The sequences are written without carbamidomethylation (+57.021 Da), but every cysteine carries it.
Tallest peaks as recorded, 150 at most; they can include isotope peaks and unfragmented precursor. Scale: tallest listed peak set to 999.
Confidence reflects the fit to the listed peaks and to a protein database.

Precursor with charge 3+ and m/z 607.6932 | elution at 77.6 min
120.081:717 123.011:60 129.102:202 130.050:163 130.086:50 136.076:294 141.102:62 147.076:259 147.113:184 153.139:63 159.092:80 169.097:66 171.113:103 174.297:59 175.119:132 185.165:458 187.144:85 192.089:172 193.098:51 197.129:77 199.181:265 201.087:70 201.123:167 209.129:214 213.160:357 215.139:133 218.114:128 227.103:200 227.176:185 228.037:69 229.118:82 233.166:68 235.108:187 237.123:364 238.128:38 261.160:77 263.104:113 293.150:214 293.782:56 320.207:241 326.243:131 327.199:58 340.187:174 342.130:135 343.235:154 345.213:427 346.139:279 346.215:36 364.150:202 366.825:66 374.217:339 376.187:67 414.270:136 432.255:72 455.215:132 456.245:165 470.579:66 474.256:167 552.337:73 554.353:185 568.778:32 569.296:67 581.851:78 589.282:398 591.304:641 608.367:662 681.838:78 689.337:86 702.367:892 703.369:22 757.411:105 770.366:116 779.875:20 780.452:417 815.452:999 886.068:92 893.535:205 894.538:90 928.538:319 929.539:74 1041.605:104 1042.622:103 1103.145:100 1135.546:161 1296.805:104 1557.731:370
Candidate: VLLLDPEILLLDEPTK
Confidence in the match: secure, 99%
Chemical formula: C85H145N17O26; Precursor error: +1.7 ppm; Backbone bonds with an ion: 11 of 15; Precursor neutral mass: 1820.058 Da
Peak labels: 129.102: y1-18 | 130.086: y1-17 | 147.113: y1 | 185.165: a2 | 213.160: b2 | 229.118: y4-17^2 | 326.243: b3 | 327.199: y3-18 | 340.187: int. PEI | 342.130: int. DPE | 345.213: y3 | 346.215: y3 13C | 455.215: int. LDPE | 456.245: y4-18 | 474.256: y4 | 554.353: b5 | 589.282: y5 | 702.367: y6 | 703.369: y6 13C | 780.452: b7 | 815.452: y7 | 893.535: b8 | 894.538: b8 13C | 928.538: y8 | 929.539: y8 13C

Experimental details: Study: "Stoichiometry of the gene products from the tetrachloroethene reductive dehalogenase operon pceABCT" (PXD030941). Digestion of the proteins employed trypsin. Acquisition was done on Orbitrap Exploris 480.